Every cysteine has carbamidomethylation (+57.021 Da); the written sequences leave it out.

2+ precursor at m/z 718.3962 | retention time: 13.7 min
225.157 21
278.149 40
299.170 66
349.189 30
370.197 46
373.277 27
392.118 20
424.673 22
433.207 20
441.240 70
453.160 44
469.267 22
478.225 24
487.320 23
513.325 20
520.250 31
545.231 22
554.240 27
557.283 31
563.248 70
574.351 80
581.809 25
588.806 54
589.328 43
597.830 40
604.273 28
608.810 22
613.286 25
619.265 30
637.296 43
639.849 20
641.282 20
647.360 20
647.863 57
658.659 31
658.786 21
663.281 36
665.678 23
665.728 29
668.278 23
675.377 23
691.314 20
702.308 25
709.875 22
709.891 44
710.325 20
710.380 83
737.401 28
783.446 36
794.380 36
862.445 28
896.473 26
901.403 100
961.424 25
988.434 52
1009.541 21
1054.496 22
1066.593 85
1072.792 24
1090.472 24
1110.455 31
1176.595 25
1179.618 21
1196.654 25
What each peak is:
299.170: int AVQ
373.277: y3
441.240: b5
487.320: y4
574.351: y5
588.806: b12^2+
597.830: y11^2+
647.360: y12^2+
709.891: precursor-17^2+
862.445: b9
1066.593: y10
1176.595: b12
Rank 1: AAVQAVNAHSNILK, probability 99%
PTMs: none | Calculated monoisotopic mass: 1434.7943 Da | Intensity explained: 26% | Cleavages seen: 8 of 13 | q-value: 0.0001 | Observed mass: 1434.778 Da | Termini: one end was not made by the enzyme | Residues whose order the peaks leave open: V6-H9, L13-K14

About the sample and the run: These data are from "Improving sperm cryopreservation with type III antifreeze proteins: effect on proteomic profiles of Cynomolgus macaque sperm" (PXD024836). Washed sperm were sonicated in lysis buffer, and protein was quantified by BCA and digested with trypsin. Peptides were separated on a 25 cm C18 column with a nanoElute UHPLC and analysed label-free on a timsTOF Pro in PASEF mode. Protein digestion was performed with trypsin. Mass spectrometer: timsTOF Pro.